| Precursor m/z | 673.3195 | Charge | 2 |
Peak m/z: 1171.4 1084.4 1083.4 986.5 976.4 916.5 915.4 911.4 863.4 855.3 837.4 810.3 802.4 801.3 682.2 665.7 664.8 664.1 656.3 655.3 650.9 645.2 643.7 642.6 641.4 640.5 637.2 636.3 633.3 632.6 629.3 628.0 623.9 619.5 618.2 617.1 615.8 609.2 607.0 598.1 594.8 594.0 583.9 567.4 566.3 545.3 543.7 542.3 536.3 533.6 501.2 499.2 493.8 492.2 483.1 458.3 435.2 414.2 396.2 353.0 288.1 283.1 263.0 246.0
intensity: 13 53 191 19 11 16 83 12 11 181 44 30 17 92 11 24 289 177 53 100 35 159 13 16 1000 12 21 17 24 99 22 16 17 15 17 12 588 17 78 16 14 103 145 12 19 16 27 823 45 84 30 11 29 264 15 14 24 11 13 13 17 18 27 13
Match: DM(ox)PANHQTFLR 99%
Modified residues: oxidation on M2
Share of listed intensity explained: 39%
Bonds covered: 7 of 10
Residues the ladder does not order: H6-Q7, F9-R11
Ions assigned: 542.3 (y9^2) | 615.8 (y10^2) | 1083.4 (y9) | 801.3 (y6) | 915.4 (y7) | 607.0 (y10-H2O^2) | 1084.4 (y9 13C) | 536.3 (y4) | 810.3 (b7) | 493.8 (y8^2) | 263.0 (b2) | 435.2 (y3) | 802.4 (y6 13C) | 916.5 (y7 13C)

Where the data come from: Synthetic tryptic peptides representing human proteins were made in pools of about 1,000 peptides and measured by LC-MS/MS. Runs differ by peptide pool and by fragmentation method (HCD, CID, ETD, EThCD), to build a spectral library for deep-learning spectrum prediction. Experimental condition: run type: standard; material: synthetic tryptic peptide pool. MS instrument: Orbitrap Fusion ETD | fragmentation: CID. Fragment masses are of low resolution, good to about 0.5 m/z. Origin: chemical peptide synthesis.